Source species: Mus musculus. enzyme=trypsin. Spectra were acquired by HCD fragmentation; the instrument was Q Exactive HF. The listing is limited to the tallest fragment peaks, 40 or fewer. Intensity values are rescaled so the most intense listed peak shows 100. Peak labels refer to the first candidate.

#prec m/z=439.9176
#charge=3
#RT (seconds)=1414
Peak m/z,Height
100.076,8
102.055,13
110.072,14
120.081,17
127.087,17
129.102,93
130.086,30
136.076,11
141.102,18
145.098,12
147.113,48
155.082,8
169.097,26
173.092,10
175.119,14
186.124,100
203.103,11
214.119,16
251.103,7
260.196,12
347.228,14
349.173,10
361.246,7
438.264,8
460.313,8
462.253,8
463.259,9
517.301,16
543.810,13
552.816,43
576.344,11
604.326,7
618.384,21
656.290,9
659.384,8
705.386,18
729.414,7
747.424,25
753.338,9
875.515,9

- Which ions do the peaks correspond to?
  y1 at 147.113, y2 at 260.196, y3 at 347.228, y4 at 460.313, y6 at 618.384, y7 at 747.424, y8 at 875.515, y8²⁺ at 438.264, y10²⁺ at 517.301, y11²⁺ at 552.816, b2 at 214.119, y1-H2O at 129.102, y1-NH3 at 130.086, y7-H2O at 729.414, y11-H2O²⁺ at 543.810, a2 at 186.124, imm E at 102.055

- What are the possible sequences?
  #1 NVAGTKEGTLSIK, probability 0.99

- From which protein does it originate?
  Titin (Ttn, A2ASS6), residues 21848 to 21860.

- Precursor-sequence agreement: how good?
  Error +0.8 ppm vs. calculated m/z 439.9173.

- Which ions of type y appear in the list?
  y1, y2, y3, y4, y6, y7, y8, y10 and y11.